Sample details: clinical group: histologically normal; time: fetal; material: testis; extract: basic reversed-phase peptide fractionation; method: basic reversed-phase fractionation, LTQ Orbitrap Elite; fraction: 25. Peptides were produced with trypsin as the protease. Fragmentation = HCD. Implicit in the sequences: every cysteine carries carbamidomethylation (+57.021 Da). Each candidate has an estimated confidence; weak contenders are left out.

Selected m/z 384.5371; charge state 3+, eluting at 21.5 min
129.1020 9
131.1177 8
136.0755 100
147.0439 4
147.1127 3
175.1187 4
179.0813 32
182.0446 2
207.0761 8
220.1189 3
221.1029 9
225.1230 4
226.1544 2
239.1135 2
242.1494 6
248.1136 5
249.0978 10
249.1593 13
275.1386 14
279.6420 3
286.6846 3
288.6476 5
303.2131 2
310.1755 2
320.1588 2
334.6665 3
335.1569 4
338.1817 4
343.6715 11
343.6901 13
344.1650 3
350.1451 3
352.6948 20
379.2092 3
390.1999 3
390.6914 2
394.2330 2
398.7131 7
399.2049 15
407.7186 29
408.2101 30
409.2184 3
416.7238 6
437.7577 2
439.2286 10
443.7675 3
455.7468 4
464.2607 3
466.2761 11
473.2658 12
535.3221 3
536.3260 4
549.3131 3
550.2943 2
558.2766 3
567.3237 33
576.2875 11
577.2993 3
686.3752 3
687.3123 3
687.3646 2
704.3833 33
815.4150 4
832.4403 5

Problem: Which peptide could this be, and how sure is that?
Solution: {"[+43.0058]-YIQHTYRK": "99%"}

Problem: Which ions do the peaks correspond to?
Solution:
147.11 y1
303.21 y2
466.28 y3
567.32 y4
704.38 y5
352.69 y5 2+
832.44 y6
416.72 y6 2+
473.27 y7 2+
207.08 b1
320.16 b2
129.10 y1-H2O
549.31 y4-H2O
550.29 y4-NH3
686.38 y5-H2O
343.69 y5-H2O 2+
815.42 y6-NH3
407.72 y6-H2O 2+
408.21 y6-NH3 2+
464.26 y7-H2O 2+
179.08 a1
221.10 internal-HT-H2O
239.11 internal-HT
242.15 internal-IQ
379.21 internal-IQH
558.28 internal-HTYR
136.08 Imm-Y

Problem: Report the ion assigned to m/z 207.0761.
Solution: You are looking at b1 at m/z 207.0761, which corresponds to the first residue (Y), charge 1+.

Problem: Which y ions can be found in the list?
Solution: y1, y2, y3, y4, y5, y6 and y7.

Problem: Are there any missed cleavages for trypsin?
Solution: 1, after R7.